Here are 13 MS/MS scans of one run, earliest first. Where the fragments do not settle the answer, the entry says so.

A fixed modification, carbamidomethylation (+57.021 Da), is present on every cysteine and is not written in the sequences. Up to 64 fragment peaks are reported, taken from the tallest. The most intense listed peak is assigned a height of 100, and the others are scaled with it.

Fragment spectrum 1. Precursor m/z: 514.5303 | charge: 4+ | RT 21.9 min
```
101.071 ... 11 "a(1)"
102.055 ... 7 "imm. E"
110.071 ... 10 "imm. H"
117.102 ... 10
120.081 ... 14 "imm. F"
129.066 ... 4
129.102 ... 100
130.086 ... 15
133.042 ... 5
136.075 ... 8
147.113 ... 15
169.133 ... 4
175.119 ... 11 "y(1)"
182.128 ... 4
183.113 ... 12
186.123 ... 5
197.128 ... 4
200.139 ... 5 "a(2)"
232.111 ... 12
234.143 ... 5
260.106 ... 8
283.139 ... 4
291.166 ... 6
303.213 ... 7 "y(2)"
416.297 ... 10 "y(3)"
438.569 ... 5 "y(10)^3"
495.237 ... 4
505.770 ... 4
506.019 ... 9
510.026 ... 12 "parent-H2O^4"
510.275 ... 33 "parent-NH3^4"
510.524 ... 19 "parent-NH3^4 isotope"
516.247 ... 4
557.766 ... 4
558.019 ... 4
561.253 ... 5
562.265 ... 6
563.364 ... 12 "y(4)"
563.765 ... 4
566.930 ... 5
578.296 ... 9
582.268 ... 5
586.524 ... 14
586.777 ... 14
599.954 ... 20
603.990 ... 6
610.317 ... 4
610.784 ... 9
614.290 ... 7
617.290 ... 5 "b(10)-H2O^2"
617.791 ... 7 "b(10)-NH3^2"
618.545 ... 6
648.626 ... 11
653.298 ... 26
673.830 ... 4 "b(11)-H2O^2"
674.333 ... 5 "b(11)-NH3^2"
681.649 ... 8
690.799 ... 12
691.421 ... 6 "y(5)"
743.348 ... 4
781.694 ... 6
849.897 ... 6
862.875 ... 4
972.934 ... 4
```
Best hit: QVEEKKHNEEIQFLKR
Chance of being right: 90%
Next best: none found
Calculated monoisotopic mass: 2054.0909 Da
Species: Homo sapiens
Measured neutral mass: 2054.092 Da

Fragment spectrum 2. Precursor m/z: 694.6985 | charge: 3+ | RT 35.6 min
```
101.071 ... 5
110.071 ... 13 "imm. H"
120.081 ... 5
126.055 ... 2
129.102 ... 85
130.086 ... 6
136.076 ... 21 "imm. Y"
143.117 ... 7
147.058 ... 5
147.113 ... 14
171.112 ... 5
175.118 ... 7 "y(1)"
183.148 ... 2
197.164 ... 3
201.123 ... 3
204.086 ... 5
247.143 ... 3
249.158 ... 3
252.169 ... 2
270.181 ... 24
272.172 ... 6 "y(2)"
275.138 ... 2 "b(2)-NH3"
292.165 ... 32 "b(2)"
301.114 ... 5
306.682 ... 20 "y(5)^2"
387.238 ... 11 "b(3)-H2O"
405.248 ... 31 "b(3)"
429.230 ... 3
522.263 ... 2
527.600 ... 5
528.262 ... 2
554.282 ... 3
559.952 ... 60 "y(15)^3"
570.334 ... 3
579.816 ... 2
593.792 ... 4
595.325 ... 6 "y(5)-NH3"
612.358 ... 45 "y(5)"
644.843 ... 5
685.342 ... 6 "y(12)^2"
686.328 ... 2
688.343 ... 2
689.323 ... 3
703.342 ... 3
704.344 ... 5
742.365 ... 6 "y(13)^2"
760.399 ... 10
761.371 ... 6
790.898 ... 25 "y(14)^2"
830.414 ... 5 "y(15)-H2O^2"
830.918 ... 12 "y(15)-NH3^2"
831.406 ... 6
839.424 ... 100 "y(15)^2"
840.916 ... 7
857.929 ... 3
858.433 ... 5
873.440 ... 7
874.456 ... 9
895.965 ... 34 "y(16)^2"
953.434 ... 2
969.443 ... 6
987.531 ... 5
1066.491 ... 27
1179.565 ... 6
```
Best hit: YKLPPNTGYALHDPSRPR
Chance of being right: 90%
Next best: none found
Calculated monoisotopic mass: 2081.0807 Da
Species: Homo sapiens
Measured neutral mass: 2081.074 Da

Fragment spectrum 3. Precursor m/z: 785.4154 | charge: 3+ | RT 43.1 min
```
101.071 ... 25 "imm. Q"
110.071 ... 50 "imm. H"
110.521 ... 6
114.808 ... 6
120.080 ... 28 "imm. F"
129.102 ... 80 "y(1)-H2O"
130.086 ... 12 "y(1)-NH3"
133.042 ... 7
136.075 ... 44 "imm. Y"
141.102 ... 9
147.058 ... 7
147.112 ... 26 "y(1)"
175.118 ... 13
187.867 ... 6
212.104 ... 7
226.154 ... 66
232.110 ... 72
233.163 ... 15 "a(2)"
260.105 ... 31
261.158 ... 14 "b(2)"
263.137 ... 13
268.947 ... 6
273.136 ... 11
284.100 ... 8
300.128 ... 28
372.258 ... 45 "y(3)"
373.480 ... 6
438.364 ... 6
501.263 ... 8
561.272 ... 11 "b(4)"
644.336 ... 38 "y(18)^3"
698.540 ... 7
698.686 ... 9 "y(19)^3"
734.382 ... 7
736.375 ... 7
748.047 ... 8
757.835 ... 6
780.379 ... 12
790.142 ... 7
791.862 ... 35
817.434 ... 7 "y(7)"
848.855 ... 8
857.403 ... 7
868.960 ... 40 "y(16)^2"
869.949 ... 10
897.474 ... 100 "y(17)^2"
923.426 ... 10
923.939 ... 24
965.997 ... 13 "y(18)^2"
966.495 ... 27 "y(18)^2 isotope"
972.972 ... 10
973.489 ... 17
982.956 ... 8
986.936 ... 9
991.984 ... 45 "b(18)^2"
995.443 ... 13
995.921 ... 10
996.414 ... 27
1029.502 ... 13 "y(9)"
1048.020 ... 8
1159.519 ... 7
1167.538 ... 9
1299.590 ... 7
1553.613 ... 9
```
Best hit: LFYHGPGNLGIRPDQTSEPKK
Chance of being right: 90%
Next best: none found
Calculated monoisotopic mass: 2353.2179 Da
Species: Homo sapiens
Measured neutral mass: 2353.224 Da

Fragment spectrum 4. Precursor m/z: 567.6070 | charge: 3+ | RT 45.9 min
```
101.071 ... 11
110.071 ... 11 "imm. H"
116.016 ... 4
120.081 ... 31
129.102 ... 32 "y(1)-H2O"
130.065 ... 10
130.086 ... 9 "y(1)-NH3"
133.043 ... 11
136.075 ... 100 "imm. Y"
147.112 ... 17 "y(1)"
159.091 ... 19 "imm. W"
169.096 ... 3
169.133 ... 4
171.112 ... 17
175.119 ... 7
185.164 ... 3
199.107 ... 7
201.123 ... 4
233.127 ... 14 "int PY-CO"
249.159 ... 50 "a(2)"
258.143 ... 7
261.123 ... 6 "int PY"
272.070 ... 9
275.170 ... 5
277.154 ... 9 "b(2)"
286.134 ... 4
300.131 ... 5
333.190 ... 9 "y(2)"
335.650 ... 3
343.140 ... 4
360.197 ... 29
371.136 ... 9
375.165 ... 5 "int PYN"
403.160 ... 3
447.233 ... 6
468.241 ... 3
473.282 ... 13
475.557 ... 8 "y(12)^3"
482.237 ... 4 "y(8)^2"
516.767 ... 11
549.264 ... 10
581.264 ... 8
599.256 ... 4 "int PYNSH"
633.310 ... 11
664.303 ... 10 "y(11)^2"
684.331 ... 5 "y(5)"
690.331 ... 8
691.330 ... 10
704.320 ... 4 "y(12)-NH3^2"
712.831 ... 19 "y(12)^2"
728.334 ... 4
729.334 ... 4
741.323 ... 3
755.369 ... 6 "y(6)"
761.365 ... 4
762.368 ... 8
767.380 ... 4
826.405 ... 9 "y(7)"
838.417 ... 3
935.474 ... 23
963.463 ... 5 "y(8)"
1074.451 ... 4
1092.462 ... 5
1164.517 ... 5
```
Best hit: YLPYNSHAASYTWK
Chance of being right: 99%
Next best: none found
Calculated monoisotopic mass: 1699.7995 Da
Species: Homo sapiens
Measured neutral mass: 1699.799 Da

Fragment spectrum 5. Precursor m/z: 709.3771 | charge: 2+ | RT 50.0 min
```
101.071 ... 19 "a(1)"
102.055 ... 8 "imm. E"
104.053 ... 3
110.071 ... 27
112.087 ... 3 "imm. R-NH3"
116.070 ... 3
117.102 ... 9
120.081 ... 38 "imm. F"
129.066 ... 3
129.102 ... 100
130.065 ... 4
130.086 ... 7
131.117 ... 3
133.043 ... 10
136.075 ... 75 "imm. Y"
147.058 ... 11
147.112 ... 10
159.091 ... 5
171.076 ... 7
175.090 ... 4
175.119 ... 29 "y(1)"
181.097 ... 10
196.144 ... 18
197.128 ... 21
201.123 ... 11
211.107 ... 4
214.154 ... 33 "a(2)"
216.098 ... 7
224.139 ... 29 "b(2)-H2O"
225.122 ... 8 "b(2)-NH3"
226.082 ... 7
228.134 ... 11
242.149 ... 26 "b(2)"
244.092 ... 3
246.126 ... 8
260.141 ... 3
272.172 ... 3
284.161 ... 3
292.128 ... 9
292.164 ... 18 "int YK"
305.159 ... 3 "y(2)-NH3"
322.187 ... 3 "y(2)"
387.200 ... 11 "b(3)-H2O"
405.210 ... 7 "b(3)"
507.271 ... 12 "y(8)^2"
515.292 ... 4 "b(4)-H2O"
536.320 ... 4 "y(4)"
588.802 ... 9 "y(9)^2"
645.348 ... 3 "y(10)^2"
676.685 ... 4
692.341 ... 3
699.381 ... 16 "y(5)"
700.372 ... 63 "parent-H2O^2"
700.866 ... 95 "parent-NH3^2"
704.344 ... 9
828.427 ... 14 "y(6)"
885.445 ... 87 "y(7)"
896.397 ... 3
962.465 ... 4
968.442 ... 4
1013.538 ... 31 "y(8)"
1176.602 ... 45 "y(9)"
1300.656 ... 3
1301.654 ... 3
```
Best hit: QLYKGEYTIFR
Chance of being right: 99%
Next best: none found
Calculated monoisotopic mass: 1416.7402 Da
Species: Homo sapiens
Measured neutral mass: 1416.740 Da

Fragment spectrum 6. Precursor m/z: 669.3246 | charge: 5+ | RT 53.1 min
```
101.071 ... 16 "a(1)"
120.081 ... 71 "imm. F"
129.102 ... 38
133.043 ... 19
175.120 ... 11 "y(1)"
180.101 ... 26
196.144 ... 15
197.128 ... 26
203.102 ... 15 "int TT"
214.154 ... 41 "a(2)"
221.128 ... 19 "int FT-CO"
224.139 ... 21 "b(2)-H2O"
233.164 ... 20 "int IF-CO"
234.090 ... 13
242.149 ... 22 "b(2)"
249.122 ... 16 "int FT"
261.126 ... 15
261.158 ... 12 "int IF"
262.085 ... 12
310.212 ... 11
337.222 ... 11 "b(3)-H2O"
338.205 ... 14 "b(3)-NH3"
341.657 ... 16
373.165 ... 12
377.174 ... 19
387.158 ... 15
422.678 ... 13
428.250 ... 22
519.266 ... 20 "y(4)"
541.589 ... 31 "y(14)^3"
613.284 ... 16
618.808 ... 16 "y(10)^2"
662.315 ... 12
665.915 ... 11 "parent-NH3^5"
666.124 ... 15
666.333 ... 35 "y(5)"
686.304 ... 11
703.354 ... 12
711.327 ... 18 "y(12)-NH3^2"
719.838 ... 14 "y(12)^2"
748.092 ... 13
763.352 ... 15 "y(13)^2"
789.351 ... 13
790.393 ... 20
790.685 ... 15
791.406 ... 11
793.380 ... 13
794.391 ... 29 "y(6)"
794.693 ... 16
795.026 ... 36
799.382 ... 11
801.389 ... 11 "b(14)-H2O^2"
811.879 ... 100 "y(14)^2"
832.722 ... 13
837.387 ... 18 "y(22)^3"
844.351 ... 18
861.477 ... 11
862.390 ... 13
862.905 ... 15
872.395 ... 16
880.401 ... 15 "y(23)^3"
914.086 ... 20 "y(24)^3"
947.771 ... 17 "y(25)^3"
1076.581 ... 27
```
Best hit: QLIFTTEDN[+0.9840]GKENKTPSSDAQDKQFGTWR
Chance of being right: 80%
Next best: QLIFTTEDNGKEN[+0.9840]KTPSSDAQDKQFGTWR [15%]
Species: Homo sapiens
Measured neutral mass: 3341.587 Da

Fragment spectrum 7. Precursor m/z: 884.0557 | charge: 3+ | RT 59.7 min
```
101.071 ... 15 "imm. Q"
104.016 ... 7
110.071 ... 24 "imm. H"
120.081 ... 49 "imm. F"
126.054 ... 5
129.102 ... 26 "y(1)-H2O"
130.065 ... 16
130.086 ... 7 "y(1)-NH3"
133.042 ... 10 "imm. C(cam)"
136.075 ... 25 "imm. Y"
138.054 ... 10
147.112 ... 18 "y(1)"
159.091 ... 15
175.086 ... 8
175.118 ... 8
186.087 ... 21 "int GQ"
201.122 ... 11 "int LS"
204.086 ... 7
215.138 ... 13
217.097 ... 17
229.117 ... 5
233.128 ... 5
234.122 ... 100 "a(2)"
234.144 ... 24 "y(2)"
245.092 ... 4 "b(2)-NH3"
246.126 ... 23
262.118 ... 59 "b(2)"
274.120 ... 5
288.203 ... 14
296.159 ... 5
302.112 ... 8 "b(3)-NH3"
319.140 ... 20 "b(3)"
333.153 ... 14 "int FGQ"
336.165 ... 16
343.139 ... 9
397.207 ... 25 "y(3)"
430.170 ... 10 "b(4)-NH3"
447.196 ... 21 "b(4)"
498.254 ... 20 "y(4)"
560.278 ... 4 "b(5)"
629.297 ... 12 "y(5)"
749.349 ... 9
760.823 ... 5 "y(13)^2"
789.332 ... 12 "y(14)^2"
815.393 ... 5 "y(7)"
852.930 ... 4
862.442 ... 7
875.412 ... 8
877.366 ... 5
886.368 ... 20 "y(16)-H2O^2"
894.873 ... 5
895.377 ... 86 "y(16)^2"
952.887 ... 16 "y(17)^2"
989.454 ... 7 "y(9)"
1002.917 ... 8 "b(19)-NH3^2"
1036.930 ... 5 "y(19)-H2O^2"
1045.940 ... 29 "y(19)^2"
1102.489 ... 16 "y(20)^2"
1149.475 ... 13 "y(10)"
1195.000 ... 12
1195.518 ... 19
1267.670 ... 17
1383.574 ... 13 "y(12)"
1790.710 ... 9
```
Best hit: NFGQLSVDPN[+0.9840]GHSFCSSSVMTYSK
Chance of being right: 99%
Next best: none found
Calculated monoisotopic mass: 2649.1476 Da
Species: Homo sapiens
Measured neutral mass: 2649.145 Da

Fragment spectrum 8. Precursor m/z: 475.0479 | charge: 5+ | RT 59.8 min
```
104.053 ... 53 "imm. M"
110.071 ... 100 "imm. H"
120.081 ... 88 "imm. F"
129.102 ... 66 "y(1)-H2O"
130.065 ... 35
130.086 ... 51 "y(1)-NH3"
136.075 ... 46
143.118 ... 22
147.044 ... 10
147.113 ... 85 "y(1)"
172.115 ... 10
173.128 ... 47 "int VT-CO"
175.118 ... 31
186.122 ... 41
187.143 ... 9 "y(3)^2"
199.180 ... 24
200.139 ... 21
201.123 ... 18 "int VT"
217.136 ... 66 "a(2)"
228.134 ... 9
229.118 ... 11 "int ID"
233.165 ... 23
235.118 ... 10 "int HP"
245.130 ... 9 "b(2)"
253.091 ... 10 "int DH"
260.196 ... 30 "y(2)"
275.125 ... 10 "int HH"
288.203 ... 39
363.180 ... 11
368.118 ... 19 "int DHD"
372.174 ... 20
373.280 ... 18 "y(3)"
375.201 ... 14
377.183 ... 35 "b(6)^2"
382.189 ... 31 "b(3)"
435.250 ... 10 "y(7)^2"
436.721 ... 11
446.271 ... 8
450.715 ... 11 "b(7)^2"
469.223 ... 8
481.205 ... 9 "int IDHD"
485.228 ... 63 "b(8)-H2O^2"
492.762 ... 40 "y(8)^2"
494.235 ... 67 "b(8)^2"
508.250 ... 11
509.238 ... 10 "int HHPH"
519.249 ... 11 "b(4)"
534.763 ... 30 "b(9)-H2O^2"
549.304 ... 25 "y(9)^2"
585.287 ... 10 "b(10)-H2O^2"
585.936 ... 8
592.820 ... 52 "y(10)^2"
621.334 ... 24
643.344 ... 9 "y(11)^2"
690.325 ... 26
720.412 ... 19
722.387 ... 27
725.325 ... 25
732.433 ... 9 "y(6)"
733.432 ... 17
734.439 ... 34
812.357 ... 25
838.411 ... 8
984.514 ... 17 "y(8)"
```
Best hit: MIHHPHFSVTSIDHDIMLIK
Chance of being right: 99%
Next best: none found
Calculated monoisotopic mass: 2370.1977 Da
Species: Homo sapiens
Measured neutral mass: 2370.203 Da

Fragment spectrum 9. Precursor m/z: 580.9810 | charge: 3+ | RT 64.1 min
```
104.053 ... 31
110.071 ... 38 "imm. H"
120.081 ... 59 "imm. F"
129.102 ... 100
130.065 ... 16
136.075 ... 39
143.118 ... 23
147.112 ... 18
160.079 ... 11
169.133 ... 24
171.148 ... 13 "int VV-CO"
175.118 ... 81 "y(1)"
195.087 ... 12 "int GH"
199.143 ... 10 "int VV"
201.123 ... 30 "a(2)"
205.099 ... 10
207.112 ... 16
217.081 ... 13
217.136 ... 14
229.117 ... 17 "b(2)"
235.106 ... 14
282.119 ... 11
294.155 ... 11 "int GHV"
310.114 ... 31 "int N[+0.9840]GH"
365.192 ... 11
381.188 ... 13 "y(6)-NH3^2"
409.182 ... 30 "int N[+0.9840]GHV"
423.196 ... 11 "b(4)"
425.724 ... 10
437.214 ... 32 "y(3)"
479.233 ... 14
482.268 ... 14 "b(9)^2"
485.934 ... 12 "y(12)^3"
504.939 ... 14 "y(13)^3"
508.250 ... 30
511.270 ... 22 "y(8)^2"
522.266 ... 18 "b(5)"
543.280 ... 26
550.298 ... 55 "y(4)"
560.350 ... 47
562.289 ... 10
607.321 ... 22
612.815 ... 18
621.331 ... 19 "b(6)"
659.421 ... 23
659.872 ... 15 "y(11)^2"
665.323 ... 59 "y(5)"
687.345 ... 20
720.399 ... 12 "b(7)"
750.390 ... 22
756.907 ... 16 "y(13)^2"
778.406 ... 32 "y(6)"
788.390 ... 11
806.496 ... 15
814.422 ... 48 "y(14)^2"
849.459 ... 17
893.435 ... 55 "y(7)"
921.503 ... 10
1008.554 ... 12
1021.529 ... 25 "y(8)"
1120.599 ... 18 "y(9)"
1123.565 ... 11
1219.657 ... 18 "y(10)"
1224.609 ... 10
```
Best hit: LN[+0.9840]GHVVVKDLDIFDR
Chance of being right: 99%
Next best: none found
Calculated monoisotopic mass: 1739.9206 Da
Species: Homo sapiens
Measured neutral mass: 1739.921 Da

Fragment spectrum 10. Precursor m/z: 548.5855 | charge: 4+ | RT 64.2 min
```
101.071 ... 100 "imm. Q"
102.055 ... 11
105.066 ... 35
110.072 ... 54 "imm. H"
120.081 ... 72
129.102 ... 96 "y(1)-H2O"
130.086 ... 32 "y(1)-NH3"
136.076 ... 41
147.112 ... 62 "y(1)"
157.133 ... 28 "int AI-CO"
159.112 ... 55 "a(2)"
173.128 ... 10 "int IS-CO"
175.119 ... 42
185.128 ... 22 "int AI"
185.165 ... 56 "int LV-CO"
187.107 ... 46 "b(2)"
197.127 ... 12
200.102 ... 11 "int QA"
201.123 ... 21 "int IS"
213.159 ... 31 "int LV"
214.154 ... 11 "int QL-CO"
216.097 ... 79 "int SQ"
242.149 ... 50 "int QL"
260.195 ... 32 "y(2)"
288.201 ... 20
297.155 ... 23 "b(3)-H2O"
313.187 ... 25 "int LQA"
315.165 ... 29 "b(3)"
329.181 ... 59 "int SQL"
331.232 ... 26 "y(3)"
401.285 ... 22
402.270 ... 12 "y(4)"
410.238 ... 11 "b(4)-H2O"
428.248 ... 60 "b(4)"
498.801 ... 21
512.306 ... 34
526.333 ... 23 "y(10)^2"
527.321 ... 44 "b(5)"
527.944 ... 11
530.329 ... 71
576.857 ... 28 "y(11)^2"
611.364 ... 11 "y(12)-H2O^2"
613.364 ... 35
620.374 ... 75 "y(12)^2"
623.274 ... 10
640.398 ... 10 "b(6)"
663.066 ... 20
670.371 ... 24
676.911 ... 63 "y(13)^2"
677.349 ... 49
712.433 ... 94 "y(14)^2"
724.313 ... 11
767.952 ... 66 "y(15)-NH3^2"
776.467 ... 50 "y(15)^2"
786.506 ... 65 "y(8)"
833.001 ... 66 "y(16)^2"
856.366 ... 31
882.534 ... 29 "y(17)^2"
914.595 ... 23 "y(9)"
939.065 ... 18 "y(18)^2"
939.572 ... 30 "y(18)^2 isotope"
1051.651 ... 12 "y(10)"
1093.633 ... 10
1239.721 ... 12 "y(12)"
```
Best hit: VSQLVLQAISTHKGLTLAALK
Chance of being right: 99%
Next best: none found
Calculated monoisotopic mass: 2190.3100 Da
Species: Homo sapiens
Measured neutral mass: 2190.313 Da

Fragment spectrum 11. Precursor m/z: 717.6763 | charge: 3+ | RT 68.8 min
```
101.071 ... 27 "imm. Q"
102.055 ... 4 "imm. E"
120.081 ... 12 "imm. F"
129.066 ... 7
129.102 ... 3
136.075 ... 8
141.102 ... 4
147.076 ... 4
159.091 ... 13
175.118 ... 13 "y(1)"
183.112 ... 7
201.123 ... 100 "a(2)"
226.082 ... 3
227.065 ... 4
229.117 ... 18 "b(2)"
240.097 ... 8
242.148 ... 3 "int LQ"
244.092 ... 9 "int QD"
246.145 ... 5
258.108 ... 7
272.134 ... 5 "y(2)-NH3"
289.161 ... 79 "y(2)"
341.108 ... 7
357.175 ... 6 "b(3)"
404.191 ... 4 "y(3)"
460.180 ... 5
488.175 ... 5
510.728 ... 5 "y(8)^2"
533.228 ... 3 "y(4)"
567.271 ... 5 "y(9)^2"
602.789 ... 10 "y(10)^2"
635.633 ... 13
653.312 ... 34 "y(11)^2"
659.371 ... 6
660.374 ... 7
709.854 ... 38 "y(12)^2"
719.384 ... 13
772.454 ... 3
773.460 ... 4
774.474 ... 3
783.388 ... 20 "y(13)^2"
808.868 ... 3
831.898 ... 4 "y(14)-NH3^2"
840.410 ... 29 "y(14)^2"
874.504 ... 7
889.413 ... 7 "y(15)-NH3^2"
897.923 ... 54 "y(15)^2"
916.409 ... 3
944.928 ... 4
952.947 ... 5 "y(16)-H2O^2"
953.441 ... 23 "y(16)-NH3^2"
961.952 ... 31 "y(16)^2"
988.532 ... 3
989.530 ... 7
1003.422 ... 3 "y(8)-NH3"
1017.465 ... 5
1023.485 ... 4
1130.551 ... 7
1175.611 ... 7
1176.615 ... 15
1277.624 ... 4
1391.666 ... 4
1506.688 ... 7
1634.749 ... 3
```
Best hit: DLQDNFLTALAMREEDNR
Chance of being right: 99%
Next best: none found
Calculated monoisotopic mass: 2150.0062 Da
Species: Homo sapiens
Measured neutral mass: 2150.007 Da

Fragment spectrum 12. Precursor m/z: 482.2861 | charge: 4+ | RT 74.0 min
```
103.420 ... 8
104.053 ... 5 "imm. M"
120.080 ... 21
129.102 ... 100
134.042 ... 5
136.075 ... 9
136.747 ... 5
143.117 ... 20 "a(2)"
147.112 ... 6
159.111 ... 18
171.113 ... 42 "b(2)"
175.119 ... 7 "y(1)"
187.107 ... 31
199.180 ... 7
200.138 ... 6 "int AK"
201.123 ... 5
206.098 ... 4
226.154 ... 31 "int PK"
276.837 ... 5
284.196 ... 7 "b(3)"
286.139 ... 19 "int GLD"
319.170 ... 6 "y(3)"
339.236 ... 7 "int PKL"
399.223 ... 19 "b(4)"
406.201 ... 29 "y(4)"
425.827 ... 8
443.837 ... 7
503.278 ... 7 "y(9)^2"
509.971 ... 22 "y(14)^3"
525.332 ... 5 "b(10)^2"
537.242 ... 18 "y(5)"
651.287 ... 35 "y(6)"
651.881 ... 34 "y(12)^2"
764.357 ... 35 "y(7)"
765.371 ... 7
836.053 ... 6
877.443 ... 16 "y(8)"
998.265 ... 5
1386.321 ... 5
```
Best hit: LGLDPKLLAKILNMSSGR
Chance of being right: 99%
Next best: none found
Calculated monoisotopic mass: 1925.1132 Da
Species: Homo sapiens
Measured neutral mass: 1925.115 Da

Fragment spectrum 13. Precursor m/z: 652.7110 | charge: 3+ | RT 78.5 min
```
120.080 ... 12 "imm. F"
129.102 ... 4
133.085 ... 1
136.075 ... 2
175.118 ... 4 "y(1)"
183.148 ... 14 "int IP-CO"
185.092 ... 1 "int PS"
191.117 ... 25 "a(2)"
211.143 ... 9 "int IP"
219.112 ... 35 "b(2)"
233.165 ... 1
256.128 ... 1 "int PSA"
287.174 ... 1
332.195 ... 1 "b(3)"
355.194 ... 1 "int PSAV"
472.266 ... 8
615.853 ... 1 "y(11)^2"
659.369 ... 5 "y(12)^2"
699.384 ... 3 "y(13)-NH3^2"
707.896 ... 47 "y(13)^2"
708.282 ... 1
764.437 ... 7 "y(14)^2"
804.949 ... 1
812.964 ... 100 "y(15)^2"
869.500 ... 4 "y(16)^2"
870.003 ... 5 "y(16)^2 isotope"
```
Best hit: AFIPLPSAVVQAVFGRQR
Chance of being right: 90%
Next best: none found
Calculated monoisotopic mass: 1955.1105 Da
Species: Homo sapiens
Measured neutral mass: 1955.111 Da

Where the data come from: Biological source: Homo sapiens. Sample details: material: ejaculated spermatozoa. The digesting enzyme was trypsin. Peptide fragmentation: HCD.